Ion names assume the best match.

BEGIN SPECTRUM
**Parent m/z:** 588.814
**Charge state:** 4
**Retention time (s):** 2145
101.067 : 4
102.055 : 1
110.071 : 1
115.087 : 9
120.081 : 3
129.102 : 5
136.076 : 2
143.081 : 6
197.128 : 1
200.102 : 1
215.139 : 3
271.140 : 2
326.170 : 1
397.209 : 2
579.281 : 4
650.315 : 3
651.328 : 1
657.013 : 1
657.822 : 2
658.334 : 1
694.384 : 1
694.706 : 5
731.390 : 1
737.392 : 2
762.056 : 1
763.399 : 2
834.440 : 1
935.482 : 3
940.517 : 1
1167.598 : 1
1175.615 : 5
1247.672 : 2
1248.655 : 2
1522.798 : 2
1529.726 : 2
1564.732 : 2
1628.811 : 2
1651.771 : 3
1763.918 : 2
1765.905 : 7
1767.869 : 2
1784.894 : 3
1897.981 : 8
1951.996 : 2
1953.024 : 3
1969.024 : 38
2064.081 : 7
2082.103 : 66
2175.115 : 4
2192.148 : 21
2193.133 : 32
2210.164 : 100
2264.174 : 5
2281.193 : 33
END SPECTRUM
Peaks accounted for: 657.822 y11^2, 1529.726 y13 +TN, 1628.811 y14 +V, 1784.894 y15 +R, 1897.981 y16 +I, 1969.024 y17 +A, 657.013 y17^3, 2082.103 y18 +L, 694.706 y18^3, 2210.164 y19 +Q, 737.392 y19^3, 2281.193 y20 +A, 143.081 b2 +AA, 271.140 b3 +Q, 1767.869 y15-NH3, 1951.996 y17-NH3, 2064.081 y18-H2O, 2192.148 y19-H2O, 2193.133 y19-NH3, 2264.174 y20-NH3, 115.087 a2, 200.102 internal-AQ, 102.055 Imm-E
Assignment: AAQLAIRVTNPNARLRSEENE
P(correct): 0.90
Runners-up: n/a
Mods: none
Elemental formula: C97H166N34O34
Calculated monoisotopic mass: 2351.2306 Da
Explained intensity: 82%
Backbone bonds with an ion: 9 of 20
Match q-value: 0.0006
Protein: Large ribosomal subunit protein eL32 (Rpl32, P62911)
Protein positions: 115-135
Protein's organism: Mus musculus
Neutral mass: 2351.227 Da

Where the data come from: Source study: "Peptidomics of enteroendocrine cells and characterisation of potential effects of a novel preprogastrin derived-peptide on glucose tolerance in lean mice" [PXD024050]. The sample was taken from Mus musculus. Proteolytic enzyme: trypsin. The instrument in this experiment was Q Exactive.